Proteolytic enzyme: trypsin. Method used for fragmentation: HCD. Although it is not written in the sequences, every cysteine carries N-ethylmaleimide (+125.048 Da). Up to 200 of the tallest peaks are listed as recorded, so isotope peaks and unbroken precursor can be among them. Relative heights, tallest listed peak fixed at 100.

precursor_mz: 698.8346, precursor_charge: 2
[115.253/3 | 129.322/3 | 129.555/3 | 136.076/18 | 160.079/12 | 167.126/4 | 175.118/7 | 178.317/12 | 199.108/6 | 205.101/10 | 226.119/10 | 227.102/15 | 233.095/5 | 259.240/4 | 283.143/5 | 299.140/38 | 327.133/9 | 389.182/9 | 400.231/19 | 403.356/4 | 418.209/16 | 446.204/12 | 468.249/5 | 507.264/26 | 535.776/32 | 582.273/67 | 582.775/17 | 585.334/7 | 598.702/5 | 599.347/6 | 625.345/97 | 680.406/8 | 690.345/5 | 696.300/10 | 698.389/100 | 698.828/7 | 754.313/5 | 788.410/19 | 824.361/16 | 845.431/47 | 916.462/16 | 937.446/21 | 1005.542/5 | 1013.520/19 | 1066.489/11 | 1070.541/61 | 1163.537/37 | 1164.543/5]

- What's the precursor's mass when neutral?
  Subtract 1.00728 from the m/z and multiply the result by 2: 1395.655 Da.

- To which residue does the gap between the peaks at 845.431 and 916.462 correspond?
  A gap of 71.031 fits alanine (A), residue mass 71.037.

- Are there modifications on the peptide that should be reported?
  Modifications to report: none.

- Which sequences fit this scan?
  YYGPAGYPQPGAR
Confidence in the match: 0.99
Runners-up: none in contention

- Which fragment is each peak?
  [(136.076, "imm(Y)"), (175.118, "y1"), (226.119, "int(PQ)"), (283.143, "int(QPG)"), (299.140, "a2"), (327.133, "b2"), (389.182, "int(YPQ)"), (400.231, "y4"), (446.204, "int(GYPQ)"), (507.264, "y10++"), (535.776, "y11++"), (625.345, "y6"), (754.313, "b7-H2O"), (788.410, "y7"), (845.431, "y8"), (916.462, "y9"), (1013.520, "y10"), (1070.541, "y11")]

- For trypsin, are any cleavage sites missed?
  No missed sites.

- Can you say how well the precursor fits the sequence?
  m/z calculated: 698.8359. Resulting error: -1.8 ppm.